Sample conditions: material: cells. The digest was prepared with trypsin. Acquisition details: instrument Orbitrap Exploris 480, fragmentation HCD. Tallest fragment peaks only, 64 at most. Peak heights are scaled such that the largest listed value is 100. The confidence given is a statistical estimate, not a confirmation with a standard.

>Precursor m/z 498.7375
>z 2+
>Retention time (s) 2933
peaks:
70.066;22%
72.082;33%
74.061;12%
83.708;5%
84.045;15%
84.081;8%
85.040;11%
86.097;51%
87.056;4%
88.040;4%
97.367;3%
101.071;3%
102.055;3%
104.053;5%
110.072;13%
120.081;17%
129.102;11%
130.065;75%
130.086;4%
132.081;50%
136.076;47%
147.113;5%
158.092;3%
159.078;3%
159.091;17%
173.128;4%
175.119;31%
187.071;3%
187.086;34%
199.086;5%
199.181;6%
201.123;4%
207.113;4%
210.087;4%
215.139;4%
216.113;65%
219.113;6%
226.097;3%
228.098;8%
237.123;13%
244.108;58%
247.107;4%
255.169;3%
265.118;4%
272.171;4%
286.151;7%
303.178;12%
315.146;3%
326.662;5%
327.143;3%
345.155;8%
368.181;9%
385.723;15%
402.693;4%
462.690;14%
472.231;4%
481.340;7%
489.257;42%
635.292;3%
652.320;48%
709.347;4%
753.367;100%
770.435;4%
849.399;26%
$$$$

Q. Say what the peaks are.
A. 74.061 imm. T; 84.045 imm. Q-NH3; 101.071 imm. Q; 136.076 imm. Y; 158.092 y1-NH3; 159.091 imm. W; 175.119 y1; 216.113 a2; 226.097 b2-H2O; 237.123 TY-CO internal; 244.108 b2; 247.107 TY-H2O internal; 265.118 TY internal; 286.151 y2-NH3; 303.178 y2; 315.146 WQ internal; 326.662 y4^2; 327.143 b3-H2O; 345.155 b3; 368.181 y5-H2O^2; 472.231 y3-NH3; 489.257 y3; 635.292 y4-NH3; 652.320 y4; 753.367 y5

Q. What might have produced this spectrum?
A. GWTYWQR
Estimated confidence: confident
Competing matches: none in contention